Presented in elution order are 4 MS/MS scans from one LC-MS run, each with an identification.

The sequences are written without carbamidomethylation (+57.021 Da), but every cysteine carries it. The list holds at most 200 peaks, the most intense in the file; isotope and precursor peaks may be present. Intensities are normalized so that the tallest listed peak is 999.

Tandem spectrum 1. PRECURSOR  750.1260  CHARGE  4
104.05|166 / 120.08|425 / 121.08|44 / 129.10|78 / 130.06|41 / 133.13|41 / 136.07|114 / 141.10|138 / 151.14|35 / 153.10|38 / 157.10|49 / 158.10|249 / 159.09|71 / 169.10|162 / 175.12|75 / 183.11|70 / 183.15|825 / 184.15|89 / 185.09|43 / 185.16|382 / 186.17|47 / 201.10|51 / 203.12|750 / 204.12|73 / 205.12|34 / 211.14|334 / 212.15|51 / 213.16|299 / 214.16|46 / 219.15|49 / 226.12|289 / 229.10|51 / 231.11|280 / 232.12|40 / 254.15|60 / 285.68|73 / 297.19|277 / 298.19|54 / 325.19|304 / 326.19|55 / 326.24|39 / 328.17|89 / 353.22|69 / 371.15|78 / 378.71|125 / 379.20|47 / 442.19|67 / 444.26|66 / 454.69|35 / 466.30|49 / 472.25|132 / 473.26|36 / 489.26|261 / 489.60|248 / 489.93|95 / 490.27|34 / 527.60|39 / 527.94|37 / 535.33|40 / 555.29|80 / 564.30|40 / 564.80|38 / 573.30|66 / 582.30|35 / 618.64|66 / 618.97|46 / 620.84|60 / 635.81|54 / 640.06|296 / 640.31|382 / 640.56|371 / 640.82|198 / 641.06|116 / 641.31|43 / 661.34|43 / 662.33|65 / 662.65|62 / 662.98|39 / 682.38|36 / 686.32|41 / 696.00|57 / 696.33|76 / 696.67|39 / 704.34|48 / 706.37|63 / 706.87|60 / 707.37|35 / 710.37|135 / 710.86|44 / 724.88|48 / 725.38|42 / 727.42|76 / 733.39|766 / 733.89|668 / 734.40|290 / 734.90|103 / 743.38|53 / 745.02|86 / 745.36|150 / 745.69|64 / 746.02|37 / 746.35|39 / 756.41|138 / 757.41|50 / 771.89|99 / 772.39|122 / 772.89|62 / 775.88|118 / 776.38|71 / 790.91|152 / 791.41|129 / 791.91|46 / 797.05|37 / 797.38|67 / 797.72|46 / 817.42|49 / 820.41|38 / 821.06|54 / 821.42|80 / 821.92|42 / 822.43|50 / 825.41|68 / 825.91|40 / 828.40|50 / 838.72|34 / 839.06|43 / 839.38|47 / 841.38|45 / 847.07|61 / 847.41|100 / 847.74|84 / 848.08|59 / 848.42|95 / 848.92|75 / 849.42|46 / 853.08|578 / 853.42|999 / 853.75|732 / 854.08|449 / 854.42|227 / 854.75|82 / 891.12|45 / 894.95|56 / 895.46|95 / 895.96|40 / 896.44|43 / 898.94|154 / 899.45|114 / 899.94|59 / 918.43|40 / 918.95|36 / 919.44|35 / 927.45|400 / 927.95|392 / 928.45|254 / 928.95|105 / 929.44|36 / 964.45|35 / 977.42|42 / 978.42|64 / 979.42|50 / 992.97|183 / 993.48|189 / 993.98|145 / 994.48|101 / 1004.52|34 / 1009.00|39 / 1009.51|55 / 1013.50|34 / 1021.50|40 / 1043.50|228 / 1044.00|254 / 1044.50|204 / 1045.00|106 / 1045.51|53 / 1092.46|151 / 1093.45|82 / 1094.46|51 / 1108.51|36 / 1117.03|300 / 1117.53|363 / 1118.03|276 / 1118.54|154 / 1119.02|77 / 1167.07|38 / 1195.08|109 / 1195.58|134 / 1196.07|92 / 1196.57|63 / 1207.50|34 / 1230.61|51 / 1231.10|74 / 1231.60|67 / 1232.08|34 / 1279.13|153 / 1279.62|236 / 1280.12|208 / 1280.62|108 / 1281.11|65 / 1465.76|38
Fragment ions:
175.12  y1 +R
285.68  y5 2+
756.41  y7 +GE
378.71  y7 2+
564.30  y10 2+ +KQD
620.84  y11 2+ +I
1465.76  y13 +PQ
733.39  y13 2+
489.26  y13 3+
790.91  y14 2+ +D
527.60  y14 3+
898.94  y16 2+ +TD
927.45  y17 2+ +G
618.64  y17 3+
992.97  y18 2+ +M
662.33  y18 3+
1043.50  y19 2+ +T
696.00  y19 3+
1117.03  y20 2+ +F
745.02  y20 3+
1195.08  y22 2+ +GV
797.05  y22 3+
1230.61  y23 2+ +A
1279.13  y24 2+ +P
853.08  y24 3+
231.11  b2 +MV
328.17  b3 +P
853.42  y8-H2O
555.29  y10-H2O 2+
724.88  y13-NH3 2+
918.95  y17-NH3 2+
1108.51  y20-NH3 2+
203.12  a2
129.10  internal GV-CO
141.10  internal PA-CO
157.10  internal GV
169.10  internal PA
183.15  internal PI-CO
211.14  internal PI
226.12  internal PQ
325.19  internal PAGV
472.25  internal PAGVF
573.30  internal PAGVFT
104.05  imm(M)
120.08  imm(F)
121.08  imm(F) 13C
184.15  internal PI-CO 13C
204.12  a2 13C
212.15  internal PI 13C
232.12  b2 13C
326.19  internal PAGV 13C
473.26  internal PAGVF 13C
489.60  y13 3+ 13C
489.93  y13 3+ 13C2
490.27  y13 3+ 13C3
527.94  y14 3+ 13C
564.80  y10 2+ 13C
618.97  y17 3+ 13C
696.33  y19 3+ 13C
696.67  y19 3+ 13C2
725.38  y13-NH3 2+ 13C
733.89  y13 2+ 13C
734.40  y13 2+ 13C2
734.90  y13 2+ 13C3
745.36  y20 3+ 13C
745.69  y20 3+ 13C2
746.02  y20 3+ 13C3
757.41  y7 13C
791.41  y14 2+ 13C
791.91  y14 2+ 13C2
797.38  y22 3+ 13C
797.72  y22 3+ 13C2
854.42  y8-H2O 13C
899.45  y16 2+ 13C
899.94  y16 2+ 13C2
919.44  y17-NH3 2+ 13C
927.95  y17 2+ 13C
928.45  y17 2+ 13C2
928.95  y17 2+ 13C3
993.48  y18 2+ 13C
993.98  y18 2+ 13C2
994.48  y18 2+ 13C3
1044.00  y19 2+ 13C
1044.50  y19 2+ 13C2
1045.00  y19 2+ 13C3
1117.53  y20 2+ 13C
1118.03  y20 2+ 13C2
1118.54  y20 2+ 13C3
1195.58  y22 2+ 13C
Peptide: MVPIPAGVFTMGTDDPQIKQDGEAPARR (confidence 99%)
Matched intensity: 61% | Backbone bonds with an ion: 17 of 27 | Protein match: Formylglycine-generating enzyme (SUMF1, Q8NBK3) | Taxon: Homo sapiens | Neutral mass: 2996.475 Da

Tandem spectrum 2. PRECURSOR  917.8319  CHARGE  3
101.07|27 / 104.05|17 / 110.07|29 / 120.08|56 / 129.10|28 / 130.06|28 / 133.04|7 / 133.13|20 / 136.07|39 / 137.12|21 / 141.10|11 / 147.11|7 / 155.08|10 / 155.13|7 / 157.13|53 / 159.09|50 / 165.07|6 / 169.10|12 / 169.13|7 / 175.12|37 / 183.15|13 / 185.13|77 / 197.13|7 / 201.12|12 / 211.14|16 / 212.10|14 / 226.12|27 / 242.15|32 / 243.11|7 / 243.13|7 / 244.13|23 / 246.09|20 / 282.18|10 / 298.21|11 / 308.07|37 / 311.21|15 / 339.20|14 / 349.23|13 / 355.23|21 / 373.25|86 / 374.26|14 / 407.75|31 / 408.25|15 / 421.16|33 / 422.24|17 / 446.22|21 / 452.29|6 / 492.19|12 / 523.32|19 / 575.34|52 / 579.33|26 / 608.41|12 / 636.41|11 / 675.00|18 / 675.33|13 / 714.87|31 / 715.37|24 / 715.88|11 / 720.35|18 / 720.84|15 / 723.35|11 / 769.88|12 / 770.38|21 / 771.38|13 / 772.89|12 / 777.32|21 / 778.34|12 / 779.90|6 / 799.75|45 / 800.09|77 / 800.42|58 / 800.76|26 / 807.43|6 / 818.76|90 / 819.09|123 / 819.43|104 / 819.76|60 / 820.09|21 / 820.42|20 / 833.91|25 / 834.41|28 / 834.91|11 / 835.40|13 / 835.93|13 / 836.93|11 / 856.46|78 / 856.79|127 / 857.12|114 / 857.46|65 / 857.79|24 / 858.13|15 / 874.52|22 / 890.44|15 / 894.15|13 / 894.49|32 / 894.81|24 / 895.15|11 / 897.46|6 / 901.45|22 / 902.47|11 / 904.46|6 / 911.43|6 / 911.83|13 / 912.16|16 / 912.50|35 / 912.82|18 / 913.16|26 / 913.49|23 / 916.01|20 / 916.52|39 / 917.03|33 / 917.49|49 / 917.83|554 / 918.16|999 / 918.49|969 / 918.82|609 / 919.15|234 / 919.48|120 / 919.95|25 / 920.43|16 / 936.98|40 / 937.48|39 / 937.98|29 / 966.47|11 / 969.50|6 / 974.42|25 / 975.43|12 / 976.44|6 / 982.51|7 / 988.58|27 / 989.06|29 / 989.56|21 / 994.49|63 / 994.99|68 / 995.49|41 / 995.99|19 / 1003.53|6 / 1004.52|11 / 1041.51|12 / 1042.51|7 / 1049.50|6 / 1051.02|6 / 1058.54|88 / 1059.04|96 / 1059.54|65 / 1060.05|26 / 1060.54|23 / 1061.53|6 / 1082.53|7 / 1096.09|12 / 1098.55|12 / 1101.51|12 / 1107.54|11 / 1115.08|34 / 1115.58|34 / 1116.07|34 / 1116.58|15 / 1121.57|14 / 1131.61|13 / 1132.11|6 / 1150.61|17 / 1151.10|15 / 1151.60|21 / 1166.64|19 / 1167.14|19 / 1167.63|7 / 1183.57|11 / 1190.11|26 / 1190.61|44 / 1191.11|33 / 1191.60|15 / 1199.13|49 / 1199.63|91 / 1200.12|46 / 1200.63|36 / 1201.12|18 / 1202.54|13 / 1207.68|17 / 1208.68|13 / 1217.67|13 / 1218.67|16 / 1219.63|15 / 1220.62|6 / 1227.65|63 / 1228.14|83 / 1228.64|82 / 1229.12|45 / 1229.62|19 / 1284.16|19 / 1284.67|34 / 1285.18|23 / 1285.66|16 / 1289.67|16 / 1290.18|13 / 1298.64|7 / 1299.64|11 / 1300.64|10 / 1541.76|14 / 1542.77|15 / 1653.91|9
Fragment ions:
175.12  y1 +R
373.25  y3 +VV
407.75  y7 2+
835.93  y15 2+
901.45  y16 2+ +M
936.98  y17 2+ +A
994.49  y18 2+ +D
1058.54  y19 2+ +K
1115.08  y20 2+ +L
1150.61  y21 2+ +A
1199.13  y22 2+ +P
1227.65  y23 2+ +G
818.76  y23 3+
1284.16  y24 2+ +L
856.46  y24 3+
894.15  y25 3+ +L
185.13  b2 +AL
298.21  b3 +L
355.23  b4 +G
452.29  b5 +P
523.32  b6 +A
636.41  b7 +L
969.50  b19 2+
1190.11  b23 2+
912.50  y8-NH3
1298.64  y12-NH3
1190.61  y22-NH3 2+
157.13  a2
608.41  a7
911.83  p-H2O 3+
917.83  p 3+
226.12  internal GPA
282.18  internal PAL
339.20  internal LGPA
104.05  imm(M)
374.26  y3 13C
408.25  y7 2+ 13C
819.09  y23 3+ 13C
819.43  y23 3+ 13C2
819.76  y23 3+ 13C3
856.79  y24 3+ 13C
857.12  y24 3+ 13C2
857.46  y24 3+ 13C3
894.49  y25 3+ 13C
912.16  p-H2O 3+ 13C
913.49  y8-NH3 13C
918.16  p 3+ 13C
918.49  p 3+ 13C2
918.82  p 3+ 13C3
937.48  y17 2+ 13C
937.98  y17 2+ 13C2
994.99  y18 2+ 13C
995.49  y18 2+ 13C2
995.99  y18 2+ 13C3
1059.04  y19 2+ 13C
1059.54  y19 2+ 13C2
1060.05  y19 2+ 13C3
1115.58  y20 2+ 13C
1116.07  y20 2+ 13C2
1116.58  y20 2+ 13C3
1191.11  y22-NH3 2+ 13C
1191.60  y22-NH3 2+ 13C2
1199.63  y22 2+ 13C
1200.12  y22 2+ 13C2
1200.63  y22 2+ 13C3
1284.67  y24 2+ 13C
1285.18  y24 2+ 13C2
Peptide: ALLGPALKDAMLELNASNDRGIDVVR (confidence 99%)
Matched intensity: 67% | Backbone bonds with an ion: 14 of 25 | Protein match: Replication factor C subunit 2 (RFC2, P35250) | Taxon: Homo sapiens | Neutral mass: 2750.474 Da

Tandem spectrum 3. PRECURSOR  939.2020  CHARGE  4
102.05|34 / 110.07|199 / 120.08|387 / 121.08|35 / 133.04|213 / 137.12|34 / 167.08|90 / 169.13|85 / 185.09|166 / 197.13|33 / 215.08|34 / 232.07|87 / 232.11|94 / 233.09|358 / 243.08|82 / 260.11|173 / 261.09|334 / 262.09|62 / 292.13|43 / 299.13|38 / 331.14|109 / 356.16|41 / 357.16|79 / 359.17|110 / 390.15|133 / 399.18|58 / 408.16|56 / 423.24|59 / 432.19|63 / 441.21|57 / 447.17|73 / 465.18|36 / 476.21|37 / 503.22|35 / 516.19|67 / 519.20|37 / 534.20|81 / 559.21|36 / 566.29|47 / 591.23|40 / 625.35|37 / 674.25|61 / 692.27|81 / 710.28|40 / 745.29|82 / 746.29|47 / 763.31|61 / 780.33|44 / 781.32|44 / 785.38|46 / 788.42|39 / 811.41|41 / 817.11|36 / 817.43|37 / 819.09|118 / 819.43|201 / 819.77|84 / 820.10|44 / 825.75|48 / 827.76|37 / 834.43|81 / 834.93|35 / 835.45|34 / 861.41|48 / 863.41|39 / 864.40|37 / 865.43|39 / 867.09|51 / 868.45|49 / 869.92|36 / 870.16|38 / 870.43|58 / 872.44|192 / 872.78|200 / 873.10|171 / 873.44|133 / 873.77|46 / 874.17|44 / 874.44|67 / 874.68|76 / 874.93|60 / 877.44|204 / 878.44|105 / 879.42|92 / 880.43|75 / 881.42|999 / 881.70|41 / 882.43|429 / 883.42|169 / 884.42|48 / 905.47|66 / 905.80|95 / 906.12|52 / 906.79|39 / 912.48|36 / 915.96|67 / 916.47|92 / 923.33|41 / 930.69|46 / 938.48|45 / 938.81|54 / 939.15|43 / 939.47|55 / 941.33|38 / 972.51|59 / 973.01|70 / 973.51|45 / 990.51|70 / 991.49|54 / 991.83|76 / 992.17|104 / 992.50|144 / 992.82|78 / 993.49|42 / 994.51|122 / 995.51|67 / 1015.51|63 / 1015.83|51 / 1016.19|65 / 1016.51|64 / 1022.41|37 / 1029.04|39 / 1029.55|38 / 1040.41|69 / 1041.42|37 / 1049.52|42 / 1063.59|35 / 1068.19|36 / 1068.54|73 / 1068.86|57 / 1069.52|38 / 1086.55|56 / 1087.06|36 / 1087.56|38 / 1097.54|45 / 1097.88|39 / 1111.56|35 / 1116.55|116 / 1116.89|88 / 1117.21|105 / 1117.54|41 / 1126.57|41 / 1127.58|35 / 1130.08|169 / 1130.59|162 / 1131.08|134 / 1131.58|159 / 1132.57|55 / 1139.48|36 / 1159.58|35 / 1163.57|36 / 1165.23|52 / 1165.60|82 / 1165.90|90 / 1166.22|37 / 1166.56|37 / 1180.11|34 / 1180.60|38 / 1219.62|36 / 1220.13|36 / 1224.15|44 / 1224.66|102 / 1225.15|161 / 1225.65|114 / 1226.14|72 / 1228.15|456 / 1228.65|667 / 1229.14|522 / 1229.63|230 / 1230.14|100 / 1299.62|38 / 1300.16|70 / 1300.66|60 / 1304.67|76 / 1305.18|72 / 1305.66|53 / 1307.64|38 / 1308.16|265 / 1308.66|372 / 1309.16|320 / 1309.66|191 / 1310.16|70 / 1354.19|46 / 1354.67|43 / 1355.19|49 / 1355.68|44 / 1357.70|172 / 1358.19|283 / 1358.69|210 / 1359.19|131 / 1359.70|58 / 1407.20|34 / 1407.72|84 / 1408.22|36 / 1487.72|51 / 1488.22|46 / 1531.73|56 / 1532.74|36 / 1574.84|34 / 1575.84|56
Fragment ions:
834.43  y15 2+
915.96  y16 2+ +Y
972.51  y17 2+ +L
1029.04  y18 2+ +I
1086.55  y19 2+ +D
1130.08  y20 2+ +S
1228.15  y22 2+ +PV
819.09  y22 3+
1308.16  y23 2+ +C
872.44  y23 3+
1357.70  y24 2+ +V
905.47  y24 3+
1407.20  y25 2+ +V
1015.51  y27 3+ +AC
1068.19  y29 3+ +GT
1165.23  y32 3+ +FGS
874.17  y32 4+
261.09  b2 +EM
408.16  b3 +F
465.18  b4 +G
710.28  b7 +SGT
781.32  b8 +A
1040.41  b10 +CV
1139.48  b11 +V
1219.62  y22-NH3 2+
243.08  b2-H2O
390.15  b3-H2O
447.17  b4-H2O
534.20  b5-H2O
591.23  b6-H2O
692.27  b7-H2O
763.31  b8-H2O
923.33  b9-H2O
1022.41  b10-H2O
1299.62  b24-NH3 2+
102.05  a1
233.09  a2
292.13  internal FGS
331.14  internal ACV
357.16  internal VCP
359.17  internal CVV
432.19  internal TACV
519.20  internal CVVC
110.07  imm(H)
120.08  imm(F)
133.04  imm(C(cam))
121.08  imm(F) 13C
262.09  b2 13C
819.43  y22 3+ 13C
819.77  y22 3+ 13C2
820.10  y22 3+ 13C3
834.93  y15 2+ 13C
872.78  y23 3+ 13C
905.80  y24 3+ 13C
916.47  y16 2+ 13C
973.01  y17 2+ 13C
973.51  y17 2+ 13C2
1029.55  y18 2+ 13C
1041.42  b10 13C
1087.06  y19 2+ 13C
1087.56  y19 2+ 13C2
1130.59  y20 2+ 13C
1131.08  y20 2+ 13C2
1131.58  y20 2+ 13C3
1220.13  y22-NH3 2+ 13C
1228.65  y22 2+ 13C
1229.14  y22 2+ 13C2
1229.63  y22 2+ 13C3
1308.66  y23 2+ 13C
1309.16  y23 2+ 13C2
1309.66  y23 2+ 13C3
1358.19  y24 2+ 13C
1358.69  y24 2+ 13C2
1359.19  y24 2+ 13C3
Peptide: EMFGSGTACVVCPVSDILYKGETIHIPTM[+15.9949]ENGPK (confidence 90%)
Matched intensity: 51% | Backbone bonds with an ion: 16 of 33 | Protein match: Branched-chain-amino-acid aminotransferase, cytosolic (BCAT1, P54687) | Taxon: Homo sapiens | Neutral mass: 3752.779 Da

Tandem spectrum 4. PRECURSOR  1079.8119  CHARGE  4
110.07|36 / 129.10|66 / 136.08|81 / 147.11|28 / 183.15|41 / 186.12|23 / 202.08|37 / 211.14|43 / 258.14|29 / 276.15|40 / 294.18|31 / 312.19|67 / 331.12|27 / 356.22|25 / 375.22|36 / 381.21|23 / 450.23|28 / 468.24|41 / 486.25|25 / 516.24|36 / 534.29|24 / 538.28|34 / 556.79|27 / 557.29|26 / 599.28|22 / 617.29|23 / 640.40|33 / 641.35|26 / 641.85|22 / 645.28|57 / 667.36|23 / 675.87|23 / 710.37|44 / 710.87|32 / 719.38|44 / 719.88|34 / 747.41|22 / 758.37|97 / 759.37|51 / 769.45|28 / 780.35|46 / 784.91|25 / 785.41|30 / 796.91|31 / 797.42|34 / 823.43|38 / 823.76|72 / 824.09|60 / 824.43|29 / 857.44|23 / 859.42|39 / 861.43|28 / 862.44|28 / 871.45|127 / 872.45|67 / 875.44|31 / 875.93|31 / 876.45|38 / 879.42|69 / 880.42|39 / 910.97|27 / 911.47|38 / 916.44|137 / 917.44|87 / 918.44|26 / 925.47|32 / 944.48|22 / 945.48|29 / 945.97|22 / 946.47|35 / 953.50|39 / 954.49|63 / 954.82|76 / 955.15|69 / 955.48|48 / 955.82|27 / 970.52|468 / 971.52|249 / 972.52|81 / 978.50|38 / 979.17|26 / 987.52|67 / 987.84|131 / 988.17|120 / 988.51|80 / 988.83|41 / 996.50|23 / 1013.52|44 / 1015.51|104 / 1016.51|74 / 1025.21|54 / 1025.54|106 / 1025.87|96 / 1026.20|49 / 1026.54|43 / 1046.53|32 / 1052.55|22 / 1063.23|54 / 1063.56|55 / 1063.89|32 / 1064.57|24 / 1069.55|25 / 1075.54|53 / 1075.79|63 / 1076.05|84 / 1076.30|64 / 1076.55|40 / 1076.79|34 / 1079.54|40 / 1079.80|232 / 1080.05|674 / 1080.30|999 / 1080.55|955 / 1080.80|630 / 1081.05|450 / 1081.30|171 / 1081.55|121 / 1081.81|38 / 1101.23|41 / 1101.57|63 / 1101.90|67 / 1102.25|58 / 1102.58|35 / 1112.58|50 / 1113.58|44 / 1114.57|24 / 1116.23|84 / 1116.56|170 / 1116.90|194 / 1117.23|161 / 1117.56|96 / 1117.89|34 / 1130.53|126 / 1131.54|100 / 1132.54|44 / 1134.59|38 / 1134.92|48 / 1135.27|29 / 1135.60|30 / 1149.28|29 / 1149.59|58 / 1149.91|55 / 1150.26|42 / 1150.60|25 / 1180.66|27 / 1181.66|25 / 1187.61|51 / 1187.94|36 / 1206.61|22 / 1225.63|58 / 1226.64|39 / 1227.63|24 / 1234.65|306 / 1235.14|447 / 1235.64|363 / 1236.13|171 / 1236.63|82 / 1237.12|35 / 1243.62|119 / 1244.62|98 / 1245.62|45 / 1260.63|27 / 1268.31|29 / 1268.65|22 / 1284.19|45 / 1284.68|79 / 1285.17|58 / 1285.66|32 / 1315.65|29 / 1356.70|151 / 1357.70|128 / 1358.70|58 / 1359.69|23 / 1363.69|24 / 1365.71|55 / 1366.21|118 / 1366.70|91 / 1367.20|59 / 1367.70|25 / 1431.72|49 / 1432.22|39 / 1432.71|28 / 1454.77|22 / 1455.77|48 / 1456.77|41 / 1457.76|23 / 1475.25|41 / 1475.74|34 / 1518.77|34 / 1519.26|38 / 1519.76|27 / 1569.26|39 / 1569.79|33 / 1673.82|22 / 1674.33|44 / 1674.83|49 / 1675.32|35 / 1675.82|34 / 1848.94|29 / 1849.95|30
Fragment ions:
147.11  y1 +K
276.15  y2 +E
375.22  y3 +V
538.28  y4 +Y
859.42  y7 +TGY
916.44  y8 +G
1015.51  y9 +V
1130.53  y10 +D
1243.62  y11 +I
1356.70  y12 +L
796.91  y14 2+ +HV
861.43  y15 2+ +E
910.97  y16 2+ +V
1234.65  y22 2+
823.43  y22 3+
1284.19  y23 2+ +V
1365.71  y24 2+ +Y
1673.82  y30 2+
1116.23  y30 3+
202.08  b2 +SN
331.12  b3 +E
516.24  b5 +GK
645.28  b6 +E
758.37  b7 +L
871.45  b8 +L
970.52  b9 +V
534.29  b10 2+ +P
1180.66  b11 +L
641.35  b12 2+ +T
1455.77  b14 +SS
875.44  b16 2+ +MY
1848.94  b17 +V
954.49  b26 3+
987.52  b27 3+ +V
1025.21  b28 3+ +L
1101.23  b30 3+ +ID
129.10  y1-H2O
258.14  y2-H2O
1225.63  y22-H2O 2+
953.50  b9-NH3
675.87  b13-H2O 2+
719.38  b14-H2O 2+
1569.79  b15-NH3
784.91  b15-H2O 2+
617.29  a6
1075.54  p-NH3 4+
1079.80  p 4+
183.15  internal PL-CO
186.12  internal GK
211.14  internal PL
294.18  internal PLT-H2O
312.19  internal PLT
356.22  internal ELL
486.25  internal PLTSS
110.07  imm(H)
136.08  imm(Y)
641.85  b12 2+ 13C
719.88  b14-H2O 2+ 13C
759.37  b7 13C
785.41  b15-H2O 2+ 13C
797.42  y14 2+ 13C
823.76  y22 3+ 13C
824.09  y22 3+ 13C2
824.43  y22 3+ 13C3
872.45  b8 13C
911.47  y16 2+ 13C
917.44  y8 13C
918.44  y8 13C2
971.52  b9 13C
972.52  b9 13C2
1016.51  y9 13C
1075.79  p-NH3 4+ 13C
1076.05  p-NH3 4+ 13C2
1076.30  p-NH3 4+ 13C3
1080.05  p 4+ 13C
1080.30  p 4+ 13C2
1080.55  p 4+ 13C3
1101.57  b30 3+ 13C
1116.56  y30 3+ 13C
1116.90  y30 3+ 13C2
1117.23  y30 3+ 13C3
1131.54  y10 13C
1132.54  y10 13C2
1181.66  b11 13C
1235.14  y22 2+ 13C
1235.64  y22 2+ 13C2
1236.13  y22 2+ 13C3
1244.62  y11 13C
1245.62  y11 13C2
1357.70  y12 13C
1358.70  y12 13C2
1366.21  y24 2+ 13C
1366.70  y24 2+ 13C2
1367.20  y24 2+ 13C3
1456.77  b14 13C
1457.76  b14 13C2
1674.33  y30 2+ 13C
1674.83  y30 2+ 13C2
1675.32  y30 2+ 13C3
1849.95  b17 13C
Peptide: SNEGKELLVPLTSSMYVPGKLHDVEHVLIDVGTGYYVEK (confidence 90%)
Matched intensity: 65% | Backbone bonds with an ion: 28 of 38 | Protein match: Prefoldin subunit 5 (PFDN5, Q99471) | Taxon: Homo sapiens | Neutral mass: 4315.218 Da

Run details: Sample origin: Homo sapiens. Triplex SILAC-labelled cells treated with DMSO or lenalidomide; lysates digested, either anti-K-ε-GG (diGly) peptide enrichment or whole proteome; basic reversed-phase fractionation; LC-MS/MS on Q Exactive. Sample details: extract: whole proteome; method: triplex SILAC (light/medium/heavy), basic reversed-phase fractionation, Q Exactive; silac mix: light lenalidomide 1 uM, medium lenalidomide 10 uM, heavy DMSO; fraction: 21. Peptides were produced with trypsin as the protease. The peptide ions were fragmented by HCD.